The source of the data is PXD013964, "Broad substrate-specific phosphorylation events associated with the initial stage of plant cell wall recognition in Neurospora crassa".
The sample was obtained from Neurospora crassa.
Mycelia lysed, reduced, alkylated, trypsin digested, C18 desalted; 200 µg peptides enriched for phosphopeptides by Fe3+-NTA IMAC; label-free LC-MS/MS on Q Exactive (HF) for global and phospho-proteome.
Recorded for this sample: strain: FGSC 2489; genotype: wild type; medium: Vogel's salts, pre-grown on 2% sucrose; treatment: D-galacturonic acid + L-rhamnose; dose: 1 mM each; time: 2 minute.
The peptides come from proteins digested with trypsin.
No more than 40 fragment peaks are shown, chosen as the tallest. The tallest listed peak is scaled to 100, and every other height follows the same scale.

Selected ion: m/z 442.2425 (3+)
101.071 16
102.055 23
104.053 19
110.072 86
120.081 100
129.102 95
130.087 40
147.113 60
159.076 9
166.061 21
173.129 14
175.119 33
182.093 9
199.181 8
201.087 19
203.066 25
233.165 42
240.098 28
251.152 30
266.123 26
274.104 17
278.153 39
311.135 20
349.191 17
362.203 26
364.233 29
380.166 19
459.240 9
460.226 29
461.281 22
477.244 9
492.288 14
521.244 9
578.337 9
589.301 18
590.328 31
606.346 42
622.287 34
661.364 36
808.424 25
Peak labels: 147.113 [y1]; 278.153 [y2]; 349.191 [y3]; 477.244 [y4]; 364.233 [b3]; 492.288 [b4]; 606.346 [b5]; 129.102 [y1-H2O]; 130.087 [y1-NH3]; 459.240 [y4-H2O]; 460.226 [y4-NH3]; 589.301 [b5-NH3]; 199.181 [a2]; 578.337 [a5]; 380.166 [internal-HQN]; 101.071 [immonium Q]; 102.055 [immonium E]; 104.053 [immonium M]; 110.072 [immonium H]
Top candidate: IIHQNLEQAMK (confidence 90%)
Mods: none; Elemental formula: C57H97N17O17S; Monoisotopic mass: 1323.6969 Da; Error: +6.6 ppm; Intensity explained: 50%; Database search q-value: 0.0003; From protein: Importin beta-2 subunit (NCU03690, Q1K804); Protein's organism: Neurospora crassa; Order not shown by the fragments: I1-H3, L6-E7